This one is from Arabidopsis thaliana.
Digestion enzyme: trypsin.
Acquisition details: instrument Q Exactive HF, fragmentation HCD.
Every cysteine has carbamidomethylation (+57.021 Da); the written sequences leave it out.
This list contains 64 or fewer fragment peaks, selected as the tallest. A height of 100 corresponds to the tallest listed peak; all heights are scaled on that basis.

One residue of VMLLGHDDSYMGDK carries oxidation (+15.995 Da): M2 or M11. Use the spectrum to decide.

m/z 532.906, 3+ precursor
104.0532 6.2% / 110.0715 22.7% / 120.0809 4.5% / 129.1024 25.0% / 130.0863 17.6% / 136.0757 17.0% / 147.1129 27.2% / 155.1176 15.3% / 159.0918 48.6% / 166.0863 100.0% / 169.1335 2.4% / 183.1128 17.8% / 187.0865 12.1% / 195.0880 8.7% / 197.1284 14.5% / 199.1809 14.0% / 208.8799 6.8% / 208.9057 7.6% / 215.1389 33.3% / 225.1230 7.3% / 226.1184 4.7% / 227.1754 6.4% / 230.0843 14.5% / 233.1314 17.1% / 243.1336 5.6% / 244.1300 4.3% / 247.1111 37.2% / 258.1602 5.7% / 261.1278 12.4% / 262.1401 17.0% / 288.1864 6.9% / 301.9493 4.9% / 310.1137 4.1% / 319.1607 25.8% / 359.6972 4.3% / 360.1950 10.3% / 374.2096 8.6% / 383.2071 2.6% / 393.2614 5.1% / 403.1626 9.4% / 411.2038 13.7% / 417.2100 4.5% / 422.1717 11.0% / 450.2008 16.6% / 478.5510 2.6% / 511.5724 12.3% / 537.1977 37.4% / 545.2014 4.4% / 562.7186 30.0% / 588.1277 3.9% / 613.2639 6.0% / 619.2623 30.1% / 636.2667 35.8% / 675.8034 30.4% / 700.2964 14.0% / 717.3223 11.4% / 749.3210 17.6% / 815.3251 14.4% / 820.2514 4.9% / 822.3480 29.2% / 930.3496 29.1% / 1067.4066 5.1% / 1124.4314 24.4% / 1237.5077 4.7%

VM(ox)LLGHDDSYMGDK, modified at M2. The modification must be on M2, not on M11, to fit b2 at 247.1111, y11^2 at 619.2623 and y12^2 at 675.8034.

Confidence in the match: 99%
Explained peaks:
247.11 → b2
675.80 → y12^2
619.26 → y11^2
562.72 → y10^2
930.35 → y8
147.11 → y1
319.16 → y3
129.10 → y1-H2O
1124.43 → y10
110.07 → immonium H
183.11 → b2-CH4SO
749.32 → y13^2
130.09 → y1-NH3
233.13 → internal M(ox)L-CO
262.14 → y2
136.08 → immonium Y
450.20 → y4
815.33 → y7
700.30 → y6
199.18 → internal LL-CO
261.13 → internal M(ox)L
511.57 → parent-CH4SO^3
717.32 → y13-CH4SO^2
360.20 → b3
195.09 → internal GH
374.21 → internal M(ox)LL
227.18 → internal LL
104.05 → immonium M
613.26 → y5
1067.41 → y9
1237.51 → y11
244.13 → y2-H2O
310.11 → internal GHD
Looks chimeric with: ELWVDCDK (2+, m/z 532.74): b2 243.13, y3 422.17, y4 537.20, y5 636.27, y6 822.35